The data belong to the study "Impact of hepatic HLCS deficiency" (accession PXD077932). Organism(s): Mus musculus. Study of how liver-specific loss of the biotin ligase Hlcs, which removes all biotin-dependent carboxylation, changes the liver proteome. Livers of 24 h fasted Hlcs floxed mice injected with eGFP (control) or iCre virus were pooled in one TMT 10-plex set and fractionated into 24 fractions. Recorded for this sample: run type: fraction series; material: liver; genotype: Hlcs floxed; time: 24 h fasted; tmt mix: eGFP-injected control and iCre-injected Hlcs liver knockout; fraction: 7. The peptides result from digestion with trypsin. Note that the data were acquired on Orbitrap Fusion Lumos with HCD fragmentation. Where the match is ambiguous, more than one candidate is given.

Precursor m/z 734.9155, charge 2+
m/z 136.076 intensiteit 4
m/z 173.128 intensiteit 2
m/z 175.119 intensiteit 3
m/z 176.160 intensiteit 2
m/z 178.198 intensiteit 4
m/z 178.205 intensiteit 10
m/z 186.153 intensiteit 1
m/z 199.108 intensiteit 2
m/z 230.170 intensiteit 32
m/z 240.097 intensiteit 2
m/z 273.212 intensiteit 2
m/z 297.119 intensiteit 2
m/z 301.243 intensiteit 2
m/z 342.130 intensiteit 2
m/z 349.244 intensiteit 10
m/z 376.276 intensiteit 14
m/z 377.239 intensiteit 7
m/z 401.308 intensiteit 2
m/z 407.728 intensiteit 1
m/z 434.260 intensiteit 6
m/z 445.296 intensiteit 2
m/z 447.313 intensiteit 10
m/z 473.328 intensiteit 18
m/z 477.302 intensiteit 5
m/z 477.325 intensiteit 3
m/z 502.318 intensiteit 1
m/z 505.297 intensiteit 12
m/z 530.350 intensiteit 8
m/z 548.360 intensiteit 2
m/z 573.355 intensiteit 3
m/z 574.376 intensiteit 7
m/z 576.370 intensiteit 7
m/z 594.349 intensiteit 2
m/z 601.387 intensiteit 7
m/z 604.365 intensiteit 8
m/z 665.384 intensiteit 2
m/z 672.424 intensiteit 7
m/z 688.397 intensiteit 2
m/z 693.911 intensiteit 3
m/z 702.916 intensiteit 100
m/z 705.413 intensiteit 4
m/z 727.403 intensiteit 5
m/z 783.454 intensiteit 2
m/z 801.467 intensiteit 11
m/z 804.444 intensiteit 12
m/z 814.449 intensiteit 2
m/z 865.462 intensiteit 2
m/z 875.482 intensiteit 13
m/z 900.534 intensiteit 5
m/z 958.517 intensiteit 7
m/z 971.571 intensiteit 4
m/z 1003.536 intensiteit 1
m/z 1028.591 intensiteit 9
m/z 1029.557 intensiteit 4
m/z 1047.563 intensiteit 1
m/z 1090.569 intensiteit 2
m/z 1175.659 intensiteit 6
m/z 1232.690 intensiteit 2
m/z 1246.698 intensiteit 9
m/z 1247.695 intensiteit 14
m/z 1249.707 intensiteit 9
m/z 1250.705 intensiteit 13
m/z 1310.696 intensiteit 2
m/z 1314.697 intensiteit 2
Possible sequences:
1. [TMT6plex]-FGAVEAAM[Oxidation]AK[TMT6plex] 0.99
Modified residues: a TMT 6/10/11-plex tag on the N-terminus, oxidation on M8 and a TMT 6/10/11-plex tag on K10 | Chemical formula: C60[13C]8H111N13[15N]2O18S | Calculated mass: 1467.8161 Da | Precursor error: +0.2 ppm | Protein's organism: Mus musculus | Observed mass: 1467.816 Da
Ion assignments: 702.916 parent-CH4SO^2+, 230.170 tag ion, 376.276 y1, 875.482 b7, 804.444 b6, 505.297 b3, 801.467 y6-CH4SO, 349.244 a1, 447.313 y2, 1028.591 y9-CH4SO, 604.365 b4, 530.350 y3-CH4SO, 377.239 b1, 576.370 a4, 672.424 y5-CH4SO, 601.387 y4-CH4SO, 958.517 b8-CH4SO, 434.260 b2, 900.534 y7-CH4SO, 477.302 a3, 971.571 y8-CH4SO, 1029.557 b9-CH4SO, 594.349 y3, 865.462 y6, 665.384 y4